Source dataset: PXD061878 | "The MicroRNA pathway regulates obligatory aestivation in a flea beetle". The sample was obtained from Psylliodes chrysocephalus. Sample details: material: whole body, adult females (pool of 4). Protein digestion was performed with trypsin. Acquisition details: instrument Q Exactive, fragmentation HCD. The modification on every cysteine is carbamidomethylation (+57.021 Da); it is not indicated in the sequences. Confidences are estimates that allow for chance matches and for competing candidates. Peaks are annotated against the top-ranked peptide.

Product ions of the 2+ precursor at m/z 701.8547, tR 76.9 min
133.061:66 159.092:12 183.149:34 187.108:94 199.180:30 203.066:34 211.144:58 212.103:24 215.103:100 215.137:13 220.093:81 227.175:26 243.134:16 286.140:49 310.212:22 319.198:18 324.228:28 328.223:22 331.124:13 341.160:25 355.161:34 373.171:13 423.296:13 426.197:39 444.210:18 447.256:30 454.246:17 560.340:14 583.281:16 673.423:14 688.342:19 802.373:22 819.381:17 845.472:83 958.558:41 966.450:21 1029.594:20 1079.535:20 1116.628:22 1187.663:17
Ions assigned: y1 +N at 133.061; y2 +S at 220.093; y7 at 802.373; b2 +LI at 227.175; b3 +T at 328.223; y2-NH3 at 203.066; y3-H2O at 331.124; y4-H2O at 444.210; b3-H2O at 310.212; b4-H2O at 423.296; a2 at 199.180; internal PGW at 341.160; internal PGWI at 454.246; imm W at 159.092
ID: LITICPGWIESN
Match probability: 90%
Modifications: only the fixed ones; Precursor mass error: -1.0 ppm; Intensity explained: 32%; Measured neutral mass: 1401.695 Da; Cleavage: one end was not made by the enzyme